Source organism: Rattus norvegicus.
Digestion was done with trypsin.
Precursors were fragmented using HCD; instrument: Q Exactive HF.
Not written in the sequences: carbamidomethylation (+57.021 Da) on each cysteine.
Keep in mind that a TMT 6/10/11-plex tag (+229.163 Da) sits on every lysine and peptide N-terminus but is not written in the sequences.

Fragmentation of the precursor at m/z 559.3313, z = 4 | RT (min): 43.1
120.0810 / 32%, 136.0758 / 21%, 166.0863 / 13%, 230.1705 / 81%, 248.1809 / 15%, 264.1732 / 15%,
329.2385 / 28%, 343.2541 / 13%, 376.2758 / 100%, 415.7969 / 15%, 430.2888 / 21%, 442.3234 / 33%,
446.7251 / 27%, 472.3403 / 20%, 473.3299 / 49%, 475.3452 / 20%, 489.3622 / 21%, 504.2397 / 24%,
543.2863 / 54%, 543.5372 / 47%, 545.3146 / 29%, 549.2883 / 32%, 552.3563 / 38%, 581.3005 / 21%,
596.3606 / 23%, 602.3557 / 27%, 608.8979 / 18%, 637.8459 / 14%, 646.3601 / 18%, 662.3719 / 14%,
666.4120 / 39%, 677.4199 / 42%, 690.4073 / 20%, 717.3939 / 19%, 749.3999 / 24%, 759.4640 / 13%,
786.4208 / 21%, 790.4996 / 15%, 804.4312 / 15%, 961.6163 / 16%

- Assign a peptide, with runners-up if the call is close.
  {"SLDTASVDLCIKPK": "high, 99%"}

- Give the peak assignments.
  - 230.1705: tag ion
- 376.2758: y1
- 415.7969: y3 2+
- 430.2888: b2
- 472.3403: y4 2+
- 473.3299: y2
- 545.3146: b3
- 552.3563: y5 2+
- 602.3557: y12 3+
- 608.8979: y6 2+
- 646.3601: b4
- 666.4120: y7 2+
- 717.3939: b5
- 759.4640: y9 2+
- 786.4208: b6-H2O
- 804.4312: b6

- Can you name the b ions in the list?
  b2, b3, b4, b5 and b6.